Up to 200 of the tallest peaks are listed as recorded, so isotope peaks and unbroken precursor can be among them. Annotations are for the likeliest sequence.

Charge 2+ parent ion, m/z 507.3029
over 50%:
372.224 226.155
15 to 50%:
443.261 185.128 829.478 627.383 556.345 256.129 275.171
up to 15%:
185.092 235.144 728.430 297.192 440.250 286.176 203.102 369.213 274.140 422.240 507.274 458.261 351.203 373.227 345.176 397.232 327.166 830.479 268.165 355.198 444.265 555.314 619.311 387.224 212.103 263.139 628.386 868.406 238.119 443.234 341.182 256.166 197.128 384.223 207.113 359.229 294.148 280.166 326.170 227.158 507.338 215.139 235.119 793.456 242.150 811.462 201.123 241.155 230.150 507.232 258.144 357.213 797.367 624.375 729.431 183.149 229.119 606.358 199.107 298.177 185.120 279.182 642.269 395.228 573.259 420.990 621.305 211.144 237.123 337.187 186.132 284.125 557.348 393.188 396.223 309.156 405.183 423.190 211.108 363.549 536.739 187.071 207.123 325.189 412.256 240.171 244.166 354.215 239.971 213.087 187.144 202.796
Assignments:
| m/z | ion |
|---|---|
| 275.171 | y2 |
| 372.224 | y3 |
| 443.261 | y4 |
| 556.345 | y5 |
| 627.383 | y6 |
| 728.430 | y7 |
| 829.478 | y8 |
| 185.128 | b2 |
| 286.176 | b3 |
| 387.224 | b4 |
| 458.261 | b5 |
| 258.144 | y2-NH3 |
| 354.215 | y3-H2O |
| 355.198 | y3-NH3 |
| 811.462 | y8-H2O |
| 268.165 | b3-H2O |
| 369.213 | b4-H2O |
| 440.250 | b5-H2O |
| 624.375 | b7-H2O |
| 359.229 | a4 |
| 185.092 | int TT-H2O |
| 187.144 | int IT-CO |
| 197.128 | int IT-H2O |
| 203.102 | int TT |
| 215.139 | int IT |
| 226.155 | int PK |
| 256.129 | int TTA-H2O |
| 256.166 | int AIA |
| 274.140 | int TTA |
| 297.192 | int APK |
| 357.213 | int TAIA |
| 186.132 | b2+i |
| 227.158 | int PK+i |
| 373.227 | y3+i |
| 444.265 | y4+i |
| 557.348 | y5+i |
| 628.386 | y6+i |
| 729.431 | y7+i |
| 830.479 | y8+i |
Candidate: AITTAIAPKQ (confident)
Bonds covered: 7 of 9
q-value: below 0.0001
Source protein: Chlorosome envelope protein F (csmF, O68986)
Position in protein: 68-77
Species: Chlorobaculum tepidum
Measured neutral mass: 1012.591 Da
Residues whose order the peaks leave open: A1-I2, K9-Q10

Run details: The sample was prepared from Chlorobaculum tepidum TLS. Conditions of this sample: material: whole cell lysate; time: 40 hours post incubation. Peptides were generated by digestion with trypsin. Fragmentation used: HCD.